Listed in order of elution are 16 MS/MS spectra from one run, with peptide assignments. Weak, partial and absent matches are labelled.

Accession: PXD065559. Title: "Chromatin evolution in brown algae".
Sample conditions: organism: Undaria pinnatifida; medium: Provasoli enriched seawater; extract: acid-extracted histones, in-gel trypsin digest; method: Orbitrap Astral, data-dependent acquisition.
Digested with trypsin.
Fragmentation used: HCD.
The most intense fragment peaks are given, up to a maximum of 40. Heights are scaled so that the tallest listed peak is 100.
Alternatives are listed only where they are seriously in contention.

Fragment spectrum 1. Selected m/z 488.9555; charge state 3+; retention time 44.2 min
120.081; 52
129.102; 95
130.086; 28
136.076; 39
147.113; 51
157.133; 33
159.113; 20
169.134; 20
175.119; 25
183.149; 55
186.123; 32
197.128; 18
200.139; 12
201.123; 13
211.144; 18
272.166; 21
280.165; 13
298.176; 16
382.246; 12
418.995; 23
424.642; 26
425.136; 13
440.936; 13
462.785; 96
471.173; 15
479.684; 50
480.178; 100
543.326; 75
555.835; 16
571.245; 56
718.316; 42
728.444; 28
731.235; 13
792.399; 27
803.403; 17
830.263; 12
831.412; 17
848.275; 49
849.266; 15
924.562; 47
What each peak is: 462.785 is y9 2+, 543.326 is y5, 924.562 is y9, 728.444 is y7, 175.119 is y1, 272.166 is y5 2+, 298.176 is internal SPI, 555.835 is y11 2+, 440.936 is y13 3+, 280.165 is internal SPI-H2O, 382.246 is internal PVGK
First choice: GSPISVPVGKPTLGR
Probability: 85%
Close rivals: -
From protein: ATP synthase subunit beta (atpB, A0A6B7ILI1); Measured neutral mass: 1463.845 Da

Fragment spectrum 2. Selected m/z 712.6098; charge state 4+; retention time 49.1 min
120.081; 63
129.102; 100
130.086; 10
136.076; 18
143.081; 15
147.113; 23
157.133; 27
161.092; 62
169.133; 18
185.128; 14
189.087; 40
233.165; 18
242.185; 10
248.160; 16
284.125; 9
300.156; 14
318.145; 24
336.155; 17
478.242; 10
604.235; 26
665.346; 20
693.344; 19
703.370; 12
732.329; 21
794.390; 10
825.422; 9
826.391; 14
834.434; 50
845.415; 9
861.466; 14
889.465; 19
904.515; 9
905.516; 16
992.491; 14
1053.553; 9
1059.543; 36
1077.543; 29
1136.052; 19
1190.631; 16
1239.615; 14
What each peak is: 129.102 is y1-H2O, 120.081 is F immonium, 161.092 is a2, 834.434 is y17 2+, 189.087 is b2, 1077.543 is y11, 604.235 is internal PYNND, 318.145 is b3-H2O, 147.113 is y1, 665.346 is y7, 1136.052 is y22 2+, 136.076 is Y immonium, 336.155 is b3, 1190.631 is y12, 248.160 is y2, 143.081 is internal AA, 861.466 is y9, 478.242 is internal PSVGH, 130.086 is y1-NH3, 242.185 is internal IK, 825.422 is y17-H2O 2+
First choice: TSFIKPYNNDPSVGHLS(+27.99)TPVTSSAATK
Probability: 10%
Close rivals: TSFIKPYNNDPSVGHLST(+27.99)PVTSSAATK - 10%; TSFIKPYNNDPSVGHLSTPVTS(+27.99)SAATK - 5%; TSFIKPYNNDPSVGHLSTPVTSS(+27.99)AATK - 5%
Measured neutral mass: 2846.410 Da

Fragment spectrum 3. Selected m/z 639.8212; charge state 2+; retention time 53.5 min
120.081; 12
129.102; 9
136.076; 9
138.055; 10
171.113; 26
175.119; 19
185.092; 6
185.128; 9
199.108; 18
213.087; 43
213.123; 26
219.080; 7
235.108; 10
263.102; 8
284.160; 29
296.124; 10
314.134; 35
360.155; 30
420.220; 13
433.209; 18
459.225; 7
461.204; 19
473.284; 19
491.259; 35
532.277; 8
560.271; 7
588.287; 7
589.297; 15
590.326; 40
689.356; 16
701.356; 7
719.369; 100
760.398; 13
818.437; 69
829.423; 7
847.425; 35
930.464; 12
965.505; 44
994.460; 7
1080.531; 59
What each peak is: 719.369 is y7, 818.437 is y8, 1080.531 is y10, 965.505 is y9, 213.087 is internal PD, 590.326 is y6, 491.259 is y5, 314.134 is b3, 360.155 is internal PDF, 171.113 is a2, 461.204 is b4, 175.119 is y1, 433.209 is a4, 199.108 is b2, 589.297 is y11 2+, 420.220 is y4, 120.081 is F immonium, 235.108 is internal DF-CO, 296.124 is b3-H2O, 532.277 is a5, 263.102 is internal DF, 459.225 is internal PDFV, 560.271 is b5, 701.356 is y7-H2O, 185.092 is internal PD-CO
First choice: TPDFVEVATGSR
Probability: 99%
Close rivals: -
From protein: Ribulose bisphosphate carboxylase large chain (rbcL, A0A6B7IIP2); Measured neutral mass: 1277.628 Da

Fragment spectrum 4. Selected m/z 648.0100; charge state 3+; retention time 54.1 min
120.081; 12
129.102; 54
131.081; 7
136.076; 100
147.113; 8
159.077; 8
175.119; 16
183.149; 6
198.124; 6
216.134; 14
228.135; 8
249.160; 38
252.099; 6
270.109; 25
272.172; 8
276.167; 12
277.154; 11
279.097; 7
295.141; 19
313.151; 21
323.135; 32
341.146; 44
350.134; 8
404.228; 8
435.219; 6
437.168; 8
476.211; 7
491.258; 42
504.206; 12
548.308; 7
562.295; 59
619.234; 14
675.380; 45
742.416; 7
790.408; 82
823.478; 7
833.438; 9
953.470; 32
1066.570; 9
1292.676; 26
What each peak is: 136.076 is Y immonium, 129.102 is y1-H2O, 249.160 is a2, 1292.676 is y11, 216.134 is y2-H2O, 277.154 is b2, 1066.570 is y9, 833.438 is y15 2+, 147.113 is y1, 548.308 is y5, 435.219 is b4
First choice: YLASSKPEYLEIINSSK
Probability: 85%
Close rivals: -
From protein: ATP synthase subunit alpha (atpA, A0A6B7IHV9); Measured neutral mass: 1941.008 Da

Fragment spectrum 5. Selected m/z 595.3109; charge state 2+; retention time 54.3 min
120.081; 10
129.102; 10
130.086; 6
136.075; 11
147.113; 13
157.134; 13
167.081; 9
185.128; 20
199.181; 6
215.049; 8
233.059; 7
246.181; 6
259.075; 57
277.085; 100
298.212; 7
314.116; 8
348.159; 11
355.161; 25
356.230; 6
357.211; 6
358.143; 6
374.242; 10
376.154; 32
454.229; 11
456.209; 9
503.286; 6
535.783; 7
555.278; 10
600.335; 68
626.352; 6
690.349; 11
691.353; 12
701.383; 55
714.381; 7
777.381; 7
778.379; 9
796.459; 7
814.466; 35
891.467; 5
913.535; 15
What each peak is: 277.085 is b2, 600.335 is y5, 259.075 is b2-H2O, 701.383 is y6, 814.466 is y7, 376.154 is b3, 355.161 is internal PEQ, 913.535 is y8, 147.113 is y1, 348.159 is a3, 454.229 is internal PEQV, 129.102 is y1-H2O, 374.242 is y3, 456.209 is internal TPEQ, 796.459 is y7-H2O, 503.286 is y4, 357.211 is y3-NH3, 358.143 is b3-H2O, 246.181 is y2, 356.230 is y3-H2O, 130.086 is y1-NH3
First choice: (+27.99)-TM(+15.99)VLTPEQVK
Probability: 85%
Close rivals: -
From protein: Photosystem II cytochrome c550 (psbV, A0A6B7IKI5); Measured neutral mass: 1188.607 Da

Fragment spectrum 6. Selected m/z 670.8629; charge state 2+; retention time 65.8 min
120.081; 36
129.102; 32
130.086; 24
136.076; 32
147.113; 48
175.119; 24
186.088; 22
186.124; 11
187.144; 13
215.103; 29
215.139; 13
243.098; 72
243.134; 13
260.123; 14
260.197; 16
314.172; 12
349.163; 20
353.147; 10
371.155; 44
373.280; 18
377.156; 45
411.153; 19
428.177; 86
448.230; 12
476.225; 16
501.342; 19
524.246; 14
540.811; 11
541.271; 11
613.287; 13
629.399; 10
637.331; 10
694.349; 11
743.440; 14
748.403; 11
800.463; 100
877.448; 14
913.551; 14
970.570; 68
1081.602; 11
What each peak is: 800.463 is y8, 428.177 is b4, 243.098 is b2, 970.570 is y10, 147.113 is y1, 371.155 is b3, 129.102 is y1-H2O, 215.103 is a2, 130.086 is y1-NH3, 186.088 is internal QG, 411.153 is b4-NH3, 501.342 is y5, 373.280 is y3, 260.197 is y2, 913.551 is y9, 743.440 is y7, 1081.602 is y11-NH3, 629.399 is y6, 353.147 is b3-H2O
First choice: (+27.99)-DVQGLGNQGALIK
Probability: 85%
Close rivals: -
From protein: 50S ribosomal protein L9, chloroplastic (rpl9, A0A6B7IIG3); Measured neutral mass: 1339.711 Da

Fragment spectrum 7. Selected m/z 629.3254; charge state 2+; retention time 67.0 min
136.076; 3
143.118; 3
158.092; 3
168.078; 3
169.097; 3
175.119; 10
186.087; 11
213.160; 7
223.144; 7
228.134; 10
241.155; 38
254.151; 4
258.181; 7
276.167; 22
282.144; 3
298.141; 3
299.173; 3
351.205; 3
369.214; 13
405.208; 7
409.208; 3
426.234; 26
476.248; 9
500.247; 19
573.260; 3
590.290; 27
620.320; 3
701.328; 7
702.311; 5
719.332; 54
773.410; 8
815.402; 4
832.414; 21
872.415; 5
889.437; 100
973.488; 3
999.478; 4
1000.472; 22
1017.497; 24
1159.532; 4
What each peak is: 889.437 is y8, 719.332 is y6, 241.155 is b2, 590.290 is y5, 426.234 is b4, 1017.497 is y9, 1000.472 is y9-NH3, 276.167 is y2, 832.414 is y7, 500.247 is y9-H2O 2+, 369.214 is b3, 186.087 is internal QG, 175.119 is y1, 228.134 is internal VQ, 476.248 is y4, 223.144 is b2-H2O, 405.208 is y3, 701.328 is y6-H2O, 213.160 is a2, 702.311 is y6-NH3, 872.415 is y8-NH3, 999.478 is y9-H2O, 409.208 is b4-NH3, 573.260 is y5-NH3, 351.205 is b3-H2O, 158.092 is y1-NH3, 299.173 is internal QGI, 620.320 is precursor-H2O 2+
First choice: (+27.99)-IVQGIENAETR
Probability: 75%
Close rivals: -
Measured neutral mass: 1256.636 Da

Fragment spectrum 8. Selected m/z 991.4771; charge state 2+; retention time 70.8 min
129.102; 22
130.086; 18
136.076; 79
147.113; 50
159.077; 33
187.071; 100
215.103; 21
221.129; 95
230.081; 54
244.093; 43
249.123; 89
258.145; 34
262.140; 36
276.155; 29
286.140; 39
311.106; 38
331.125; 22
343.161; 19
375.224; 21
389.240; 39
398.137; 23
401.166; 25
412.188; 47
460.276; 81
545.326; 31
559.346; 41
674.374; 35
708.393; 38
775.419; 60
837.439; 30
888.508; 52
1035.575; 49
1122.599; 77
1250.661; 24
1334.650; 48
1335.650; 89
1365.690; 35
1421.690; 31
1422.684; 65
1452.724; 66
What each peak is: 187.071 is b2, 460.276 is y4, 1122.599 is y10, 1452.724 is y13, 775.419 is y7, 888.508 is y8, 147.113 is y1, 1035.575 is y9, 244.093 is internal DQ, 559.346 is y5, 389.240 is y3, 286.140 is b3, 674.374 is y6, 1365.690 is y12, 258.145 is a3, 159.077 is a2, 276.155 is y2, 401.166 is b4, 1250.661 is y11, 129.102 is y1-H2O, 331.125 is internal DQS, 215.103 is internal VD, 343.161 is internal VDQ, 130.086 is y1-NH3
First choice: GEVDQSDQSFLTDVALEK selected as M+1
Probability: 99%
Close rivals: -
From protein: Ferredoxin (petF, A0A6B7IK75); Measured neutral mass: 1980.940 Da (M+1 peak)

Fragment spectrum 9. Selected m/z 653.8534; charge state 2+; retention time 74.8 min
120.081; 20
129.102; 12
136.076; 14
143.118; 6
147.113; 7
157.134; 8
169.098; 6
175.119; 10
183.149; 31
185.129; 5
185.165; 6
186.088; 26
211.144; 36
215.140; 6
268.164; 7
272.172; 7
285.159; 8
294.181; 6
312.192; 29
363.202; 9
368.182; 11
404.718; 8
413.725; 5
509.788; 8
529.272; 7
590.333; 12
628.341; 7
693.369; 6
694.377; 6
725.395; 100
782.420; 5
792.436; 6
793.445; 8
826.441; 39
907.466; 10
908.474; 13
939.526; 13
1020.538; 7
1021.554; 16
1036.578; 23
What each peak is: 725.395 is y6, 826.441 is y7, 211.144 is internal IP, 183.149 is internal IP-CO, 312.192 is internal PLT, 1036.578 is y9, 939.526 is y8, 368.182 is b3, 175.119 is y1, 363.202 is y6 2+, 404.718 is y7-H2O 2+, 509.788 is y9-H2O 2+, 529.272 is y4, 272.172 is y2, 628.341 is y5, 215.140 is internal LT, 294.181 is internal PLT-H2O, 413.725 is y7 2+
First choice: (+27.99)-EIPLTPVEQPR
Probability: 85%
Close rivals: -
Measured neutral mass: 1305.692 Da

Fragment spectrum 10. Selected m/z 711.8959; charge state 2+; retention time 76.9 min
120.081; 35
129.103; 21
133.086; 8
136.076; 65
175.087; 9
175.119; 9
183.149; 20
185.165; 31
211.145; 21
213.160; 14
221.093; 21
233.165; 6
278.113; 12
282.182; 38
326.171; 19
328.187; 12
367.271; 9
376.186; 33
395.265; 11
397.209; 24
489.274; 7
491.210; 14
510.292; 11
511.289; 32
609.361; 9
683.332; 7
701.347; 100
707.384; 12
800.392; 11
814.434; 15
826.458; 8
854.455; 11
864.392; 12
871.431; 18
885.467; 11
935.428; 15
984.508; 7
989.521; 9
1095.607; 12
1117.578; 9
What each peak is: 701.347 is y7, 282.182 is internal PLA, 376.186 is y4, 511.289 is internal PIDGK, 185.165 is a2, 397.209 is internal DPLA, 326.171 is internal LDP, 814.434 is y8, 491.210 is y5, 213.160 is b2, 1095.607 is y11, 328.187 is b3, 885.467 is y9, 395.265 is internal PLAI, 609.361 is b6, 683.332 is y7-H2O
First choice: VLDPLAIPIDGKGD
Probability: 99%
Close rivals: -
From protein: ATP synthase subunit alpha (atpA, A0A6B7IHV9); Measured neutral mass: 1421.777 Da

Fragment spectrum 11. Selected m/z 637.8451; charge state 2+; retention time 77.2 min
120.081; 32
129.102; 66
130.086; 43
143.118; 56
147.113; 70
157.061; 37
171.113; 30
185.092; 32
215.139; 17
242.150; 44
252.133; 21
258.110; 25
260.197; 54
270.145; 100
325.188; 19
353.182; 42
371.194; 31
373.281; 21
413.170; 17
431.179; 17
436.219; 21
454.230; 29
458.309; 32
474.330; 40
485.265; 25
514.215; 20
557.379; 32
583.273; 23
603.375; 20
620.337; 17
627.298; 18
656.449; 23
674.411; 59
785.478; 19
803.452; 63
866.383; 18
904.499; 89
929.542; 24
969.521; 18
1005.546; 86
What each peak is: 270.145 is b2, 904.499 is y8, 1005.546 is y9, 147.113 is y1, 129.102 is y1-H2O, 803.452 is y7, 674.411 is y6, 260.197 is y2, 242.150 is a2, 130.086 is y1-NH3, 353.182 is b3-H2O, 474.330 is y4, 157.061 is b1, 371.194 is b3, 454.230 is b4-H2O, 583.273 is b5-H2O, 373.281 is y3, 252.133 is b2-H2O, 603.375 is y5, 215.139 is internal LT, 431.179 is internal TEAE
First choice: (+27.99)-QLTTEAETILK
Probability: 90%
Close rivals: -
From protein: ATP synthase subunit alpha (atpA, A0A6B7IHV9); Measured neutral mass: 1273.676 Da

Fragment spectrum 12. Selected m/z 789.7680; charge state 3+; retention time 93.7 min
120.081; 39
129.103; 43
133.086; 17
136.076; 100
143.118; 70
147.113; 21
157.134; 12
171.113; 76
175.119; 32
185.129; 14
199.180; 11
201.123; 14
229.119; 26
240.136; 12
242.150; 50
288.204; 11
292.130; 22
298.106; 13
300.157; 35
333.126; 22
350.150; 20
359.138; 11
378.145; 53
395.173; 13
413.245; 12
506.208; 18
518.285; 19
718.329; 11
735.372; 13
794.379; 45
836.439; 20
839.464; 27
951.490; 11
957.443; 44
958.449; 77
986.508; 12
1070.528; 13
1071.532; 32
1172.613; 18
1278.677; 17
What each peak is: 136.076 is Y immonium, 171.113 is b2, 143.118 is a2, 242.150 is b3, 129.103 is y1-H2O, 300.157 is internal ALD, 147.113 is y1, 518.285 is y4
First choice: AVALDLLTYQNLYKEILEEK selected as M+1
Probability: 80%
Close rivals: -
Measured neutral mass: 2366.282 Da (M+1 peak)

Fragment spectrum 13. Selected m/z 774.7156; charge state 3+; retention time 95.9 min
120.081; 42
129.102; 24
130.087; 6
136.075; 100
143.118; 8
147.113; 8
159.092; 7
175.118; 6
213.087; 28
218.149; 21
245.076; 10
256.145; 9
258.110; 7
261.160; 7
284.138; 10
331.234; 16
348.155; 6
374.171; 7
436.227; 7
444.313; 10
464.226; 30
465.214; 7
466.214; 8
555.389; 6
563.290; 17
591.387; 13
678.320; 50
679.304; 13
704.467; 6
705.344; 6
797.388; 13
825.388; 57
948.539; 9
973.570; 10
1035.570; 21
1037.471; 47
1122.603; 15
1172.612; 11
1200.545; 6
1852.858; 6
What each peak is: 136.075 is Y immonium, 825.388 is b7, 678.320 is b6, 1037.471 is b9, 120.081 is F immonium, 464.226 is b4, 213.087 is internal PD, 129.102 is y1-H2O, 218.149 is y2, 1035.570 is y9, 563.290 is b5, 331.234 is y3, 1122.603 is y10, 797.388 is a7, 591.387 is y5, 444.313 is y4, 245.076 is internal DE, 948.539 is y8, 147.113 is y1, 436.227 is a4, 261.160 is internal LF, 130.087 is y1-NH3, 1200.545 is b10, 704.467 is y6
First choice: (+27.99)-IANHVDFPDYSSDELFIIAK
Probability: 85%
Close rivals: -
From protein: Conserved protein CbbX (cbbX, A0A6B7IL28); Measured neutral mass: 2321.125 Da

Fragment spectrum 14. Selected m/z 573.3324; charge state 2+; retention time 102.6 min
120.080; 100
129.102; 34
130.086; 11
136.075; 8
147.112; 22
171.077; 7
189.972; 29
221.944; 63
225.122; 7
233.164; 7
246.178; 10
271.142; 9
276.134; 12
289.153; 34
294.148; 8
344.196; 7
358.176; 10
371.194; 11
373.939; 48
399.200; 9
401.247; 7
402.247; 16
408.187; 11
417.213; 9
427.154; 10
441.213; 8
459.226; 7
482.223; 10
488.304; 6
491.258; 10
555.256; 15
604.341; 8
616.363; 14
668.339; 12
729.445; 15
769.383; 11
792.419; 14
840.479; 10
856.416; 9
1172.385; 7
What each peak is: 120.080 is F immonium, 129.102 is y1-H2O, 289.153 is b2, 147.112 is y1, 729.445 is y6, 616.363 is y5, 769.383 is b6-H2O, 130.086 is y1-NH3, 840.479 is y7-NH3, 246.178 is y2, 271.142 is b2-H2O, 417.213 is b3, 399.200 is b3-H2O, 488.304 is y4
First choice: (+27.99)-IFQLQELVK
Probability: 75%
Close rivals: -
Measured neutral mass: 1144.650 Da

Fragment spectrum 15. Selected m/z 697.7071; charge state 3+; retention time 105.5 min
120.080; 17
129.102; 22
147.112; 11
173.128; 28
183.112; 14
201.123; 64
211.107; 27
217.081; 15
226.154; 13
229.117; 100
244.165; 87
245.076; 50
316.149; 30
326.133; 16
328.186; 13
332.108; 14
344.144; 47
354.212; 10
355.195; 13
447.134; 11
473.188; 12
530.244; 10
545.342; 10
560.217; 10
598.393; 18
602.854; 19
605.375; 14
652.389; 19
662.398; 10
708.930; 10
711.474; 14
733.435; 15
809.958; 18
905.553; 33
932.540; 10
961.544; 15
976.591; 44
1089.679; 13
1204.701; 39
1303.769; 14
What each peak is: 229.117 is b2, 244.165 is y2, 201.123 is a2, 245.076 is internal DE, 344.144 is b3, 976.591 is y9, 1204.701 is y11, 905.553 is y8, 316.149 is a3, 211.107 is b2-H2O, 129.102 is y1-H2O, 652.389 is y12 2+, 602.854 is y11 2+, 598.393 is y5, 809.958 is y15 2+, 326.133 is b3-H2O, 217.081 is internal ES, 711.474 is y6, 332.108 is internal DES, 1303.769 is y12, 1089.679 is y10, 328.186 is internal DLV, 226.154 is y2-H2O, 355.195 is y3-NH3, 473.188 is b4, 147.112 is y1, 447.134 is internal DESD, 708.930 is y13 2+, 354.212 is y3-H2O, 560.217 is b5, 545.342 is y10 2+
First choice: (+27.99)-SLDESDLVDIAGHILLQPK
Probability: 85%
Close rivals: -
From protein: Photosystem II cytochrome c550 (psbV, A0A6B7IKI5); Measured neutral mass: 2090.099 Da

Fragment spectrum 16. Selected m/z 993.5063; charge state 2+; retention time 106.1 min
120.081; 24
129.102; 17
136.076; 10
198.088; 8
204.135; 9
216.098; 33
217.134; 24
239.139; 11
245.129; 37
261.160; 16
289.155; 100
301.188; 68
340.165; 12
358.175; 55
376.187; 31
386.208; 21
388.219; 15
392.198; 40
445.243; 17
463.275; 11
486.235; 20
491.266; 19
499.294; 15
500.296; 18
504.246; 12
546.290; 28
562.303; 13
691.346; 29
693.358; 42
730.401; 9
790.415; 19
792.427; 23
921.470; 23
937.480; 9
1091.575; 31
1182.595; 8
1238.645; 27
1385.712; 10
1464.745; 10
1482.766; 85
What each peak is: 289.155 is b2, 1482.766 is y14, 301.188 is y3, 358.175 is b3-H2O, 693.358 is y7, 392.198 is internal PFF, 245.129 is internal PF, 216.098 is internal SQ, 376.187 is b3, 1091.575 is y11, 691.346 is internal PFFVAE, 546.290 is y6, 1238.645 is y12, 120.081 is F immonium, 217.134 is internal PF-CO, 792.427 is y8, 921.470 is y9, 486.235 is b4-H2O, 491.266 is internal PFFV, 129.102 is y1-H2O, 445.243 is y5, 261.160 is a2, 388.219 is y4, 562.303 is internal PFFVA, 504.246 is b4, 1385.712 is y13, 1464.745 is y14-H2O, 204.135 is y2, 198.088 is internal SQ-H2O
First choice: (+27.99)-FLSQPFFVAEVFTGSPGK
Probability: 80%
Close rivals: -
Measured neutral mass: 1984.998 Da